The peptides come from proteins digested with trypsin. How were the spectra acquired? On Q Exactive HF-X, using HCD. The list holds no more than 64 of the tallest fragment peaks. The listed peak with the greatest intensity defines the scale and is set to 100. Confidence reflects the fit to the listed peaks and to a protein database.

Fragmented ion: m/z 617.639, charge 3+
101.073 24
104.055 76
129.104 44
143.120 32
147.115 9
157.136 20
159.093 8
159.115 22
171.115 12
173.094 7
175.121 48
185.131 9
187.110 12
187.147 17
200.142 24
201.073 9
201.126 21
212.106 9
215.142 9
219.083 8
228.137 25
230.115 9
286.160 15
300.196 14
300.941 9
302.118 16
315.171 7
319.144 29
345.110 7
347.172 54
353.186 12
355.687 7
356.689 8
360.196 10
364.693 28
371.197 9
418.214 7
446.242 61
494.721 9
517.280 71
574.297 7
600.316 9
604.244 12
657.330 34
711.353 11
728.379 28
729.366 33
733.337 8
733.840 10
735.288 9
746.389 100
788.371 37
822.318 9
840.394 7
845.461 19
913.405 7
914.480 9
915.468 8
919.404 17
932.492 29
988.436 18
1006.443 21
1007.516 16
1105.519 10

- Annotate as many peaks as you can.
  175.121 (y1), 347.172 (y3), 446.242 (y4), 517.280 (y5), 746.389 (y7), 845.461 (y8), 932.492 (y9), 185.131 (b2), 657.330 (b6), 788.371 (b7), 1006.443 (b9), 1105.519 (b10), 600.316 (y6-H2O), 728.379 (y7-H2O), 729.366 (y7-NH3), 364.693 (y7-H2O++), 914.480 (y9-H2O), 915.468 (y9-NH3), 988.436 (b9-H2O), 494.721 (b9-H2O++), 157.136 (a2), 143.120 (int AV-CO), 159.115 (int SV-CO), 171.115 (int AV), 173.094 (int TA), 187.110 (int SV), 200.142 (int VQ-CO), 201.073 (int MS-H2O), 212.106 (int QT-H2O), 219.083 (int MS), 228.137 (int VQ), 230.115 (int QT), 315.171 (int SVQ), 345.110 (int DND), 101.073 (immonium Q), 104.055 (immonium M)

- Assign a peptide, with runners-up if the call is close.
  ALKDNDMMSVQTAVGDR
Chance of being right: 99%